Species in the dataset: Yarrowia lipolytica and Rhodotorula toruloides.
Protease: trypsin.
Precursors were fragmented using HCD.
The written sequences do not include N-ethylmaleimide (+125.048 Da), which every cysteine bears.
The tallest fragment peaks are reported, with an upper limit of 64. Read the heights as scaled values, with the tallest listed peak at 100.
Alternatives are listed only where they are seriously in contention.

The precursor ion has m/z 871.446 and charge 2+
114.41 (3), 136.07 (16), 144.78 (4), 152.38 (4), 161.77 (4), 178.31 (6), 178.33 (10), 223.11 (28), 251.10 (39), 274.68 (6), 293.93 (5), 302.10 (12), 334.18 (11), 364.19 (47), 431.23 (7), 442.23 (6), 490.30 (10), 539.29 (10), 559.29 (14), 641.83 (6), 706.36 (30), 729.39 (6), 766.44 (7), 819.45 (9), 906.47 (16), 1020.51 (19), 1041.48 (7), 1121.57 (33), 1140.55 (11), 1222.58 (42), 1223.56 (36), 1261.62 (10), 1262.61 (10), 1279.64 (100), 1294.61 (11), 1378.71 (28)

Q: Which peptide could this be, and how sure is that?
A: SYLVGTTNSIFQQQR
Match probability: 0.99

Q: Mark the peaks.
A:
* 136.07 = Y immonium
* 223.11 = a2
* 251.10 = b2
* 364.19 = b3
* 431.23 = y3
* 559.29 = y4
* 706.36 = y5
* 819.45 = y6
* 906.47 = y7
* 1020.51 = y8
* 1121.57 = y9
* 1261.62 = y11-H2O
* 1262.61 = y11-NH3
* 1279.64 = y11
* 1294.61 = b12-NH3
* 1378.71 = y12